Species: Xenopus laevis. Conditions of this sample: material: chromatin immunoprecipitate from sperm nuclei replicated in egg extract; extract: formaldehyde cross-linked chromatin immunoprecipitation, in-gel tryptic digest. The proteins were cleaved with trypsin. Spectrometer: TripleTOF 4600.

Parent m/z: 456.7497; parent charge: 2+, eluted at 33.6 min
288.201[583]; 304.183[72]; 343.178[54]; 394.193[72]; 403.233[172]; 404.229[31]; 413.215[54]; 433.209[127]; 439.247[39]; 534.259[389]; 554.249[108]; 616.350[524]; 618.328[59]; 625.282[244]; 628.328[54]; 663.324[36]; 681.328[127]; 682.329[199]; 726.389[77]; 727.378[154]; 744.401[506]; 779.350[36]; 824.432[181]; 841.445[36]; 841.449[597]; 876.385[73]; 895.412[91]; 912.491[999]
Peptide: APQNVDLR, probability 99%
Elemental formula: C38H65N13O13; Share of listed intensity explained: 71%; Backbone bonds with an ion: 5 of 7; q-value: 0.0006; Observed mass: 911.485 Da
Annotation: 288.201 [y2], 403.233 [y3], 616.350 [y5], 625.282 [b6], 726.389 [y6-H2O], 727.378 [y6-NH3], 744.401 [y6], 824.432 [y7-NH3], 841.449 [y7], 912.491 [p]